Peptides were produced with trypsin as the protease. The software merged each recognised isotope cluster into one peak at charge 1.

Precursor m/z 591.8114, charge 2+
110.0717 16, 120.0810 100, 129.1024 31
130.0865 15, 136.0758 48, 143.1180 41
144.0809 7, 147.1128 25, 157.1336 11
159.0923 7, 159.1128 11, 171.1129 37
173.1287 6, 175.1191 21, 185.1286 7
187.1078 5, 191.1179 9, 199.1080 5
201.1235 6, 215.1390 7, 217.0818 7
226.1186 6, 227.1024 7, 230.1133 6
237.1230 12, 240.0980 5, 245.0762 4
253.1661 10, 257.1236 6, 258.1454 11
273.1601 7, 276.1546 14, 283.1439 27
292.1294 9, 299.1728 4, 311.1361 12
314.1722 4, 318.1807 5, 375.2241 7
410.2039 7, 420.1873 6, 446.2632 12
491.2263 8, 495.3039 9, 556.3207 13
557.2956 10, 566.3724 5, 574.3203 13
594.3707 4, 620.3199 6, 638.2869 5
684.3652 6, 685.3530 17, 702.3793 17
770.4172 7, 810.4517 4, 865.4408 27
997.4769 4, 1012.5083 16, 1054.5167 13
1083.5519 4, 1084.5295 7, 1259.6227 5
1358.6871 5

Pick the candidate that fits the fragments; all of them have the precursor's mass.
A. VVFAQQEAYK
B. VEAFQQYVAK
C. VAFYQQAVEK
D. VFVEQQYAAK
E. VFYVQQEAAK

Answer: C
Totals of matched b and y ions: 2 for A, 2 for B, 11 for C, 2 for D and 3 for E.

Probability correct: 0.99
Fragment matches: 120.0810 Imm-F; 136.0758 Imm-Y; 143.1180 a2; 171.1129 b2; 129.1024 y1-H2O; 865.4408 y7; 147.1128 y1; 685.3530 y6-NH3; 702.3793 y6; 1012.5083 y8; 130.0865 y1-NH3; 276.1546 y2; 574.3203 y5; 446.2632 y4; 258.1454 y2-H2O; 557.2956 y5-NH3; 292.1294 internal YQ; 491.2263 internal YQQA; 375.2241 y3; 257.1236 internal QQ; 420.1873 internal YQQ; 684.3652 y6-H2O; 318.1807 b3; 1083.5519 y9; 299.1728 internal QAV